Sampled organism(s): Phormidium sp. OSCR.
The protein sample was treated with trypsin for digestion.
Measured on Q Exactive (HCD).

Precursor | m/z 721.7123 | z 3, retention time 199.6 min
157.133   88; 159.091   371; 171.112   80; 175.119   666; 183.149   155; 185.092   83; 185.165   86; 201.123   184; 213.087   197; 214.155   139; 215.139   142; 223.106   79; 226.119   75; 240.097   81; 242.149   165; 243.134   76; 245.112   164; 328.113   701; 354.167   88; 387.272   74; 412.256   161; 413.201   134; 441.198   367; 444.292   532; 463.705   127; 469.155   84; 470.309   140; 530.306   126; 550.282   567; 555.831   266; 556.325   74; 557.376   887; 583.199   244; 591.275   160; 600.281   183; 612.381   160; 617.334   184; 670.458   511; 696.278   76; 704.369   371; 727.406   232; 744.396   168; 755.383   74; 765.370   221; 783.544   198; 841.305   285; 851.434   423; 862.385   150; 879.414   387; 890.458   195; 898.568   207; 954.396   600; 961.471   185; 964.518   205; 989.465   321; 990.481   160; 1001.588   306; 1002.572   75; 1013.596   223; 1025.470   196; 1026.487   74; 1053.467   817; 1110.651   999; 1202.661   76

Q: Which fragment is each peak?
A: 171.112 (internal-LG) | 175.119 (y1) | 185.092 (internal-PD-CO) | 213.087 (internal-PD) | 223.106 (a2) | 328.113 (internal-PDD) | 387.272 (y3) | 441.198 (internal-PDDL) | 444.292 (y4) | 555.831 (y10^2) | 557.376 (y5) | 670.458 (y6) | 783.544 (y7) | 841.305 (b7) | 898.568 (y8) | 954.396 (b8) | 989.465 (b9-CH4SO) | 1013.596 (y9) | 1025.470 (a9) | 1053.467 (b9) | 1110.651 (y10)

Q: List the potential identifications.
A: SYM[Oxidation]DRGDLVPDDLILGLVR, 99%